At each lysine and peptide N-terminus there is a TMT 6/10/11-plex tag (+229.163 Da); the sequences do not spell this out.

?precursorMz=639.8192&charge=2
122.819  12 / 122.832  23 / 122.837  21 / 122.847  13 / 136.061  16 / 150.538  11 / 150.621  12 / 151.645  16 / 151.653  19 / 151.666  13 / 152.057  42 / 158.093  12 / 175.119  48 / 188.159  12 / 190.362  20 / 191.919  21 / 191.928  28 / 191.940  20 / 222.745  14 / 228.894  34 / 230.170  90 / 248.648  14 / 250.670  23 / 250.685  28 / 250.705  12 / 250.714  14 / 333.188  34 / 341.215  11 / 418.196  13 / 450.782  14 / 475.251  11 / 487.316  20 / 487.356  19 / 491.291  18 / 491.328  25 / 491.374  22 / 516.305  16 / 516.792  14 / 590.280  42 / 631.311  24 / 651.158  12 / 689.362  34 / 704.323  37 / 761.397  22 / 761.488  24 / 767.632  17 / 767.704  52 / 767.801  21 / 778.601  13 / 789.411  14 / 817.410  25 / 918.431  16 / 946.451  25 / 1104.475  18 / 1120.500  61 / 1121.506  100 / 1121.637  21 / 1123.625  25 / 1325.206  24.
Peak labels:
158.093: y1-NH3
175.119: y1
230.170: tag ion
333.188: y3
475.251: b2
590.280: b3
631.311: precursor-NH3(2+)
689.362: y6
704.323: b4
789.411: a5
817.410: b5
918.431: y8
946.451: b6
Call: MNDNIESAR
Estimated probability: 99%
Modifications: only the fixed ones; Molecular formula: C48[13C]4H88N15[15N]O19S; Error: +0.1 ppm; Backbone bonds with an ion: 7 of 8; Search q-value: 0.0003; Measured neutral mass: 1277.624 Da; Residues the ladder does not order: S7-A8

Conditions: Organism of origin: Lacticaseibacillus rhamnosus. Sample details: strain: BS-Pro-8 (KCTC 15876BP); material: bacterial vesicles (extracellular vesicles and cell-derived vesicles, pooled); method: TMT 6-plex, nano-LC C18, Orbitrap Exploris 480; tmt channels: extracellular vesicles and cell-derived vesicles. Digestion was done with trypsin. Which fragmentation method? HCD.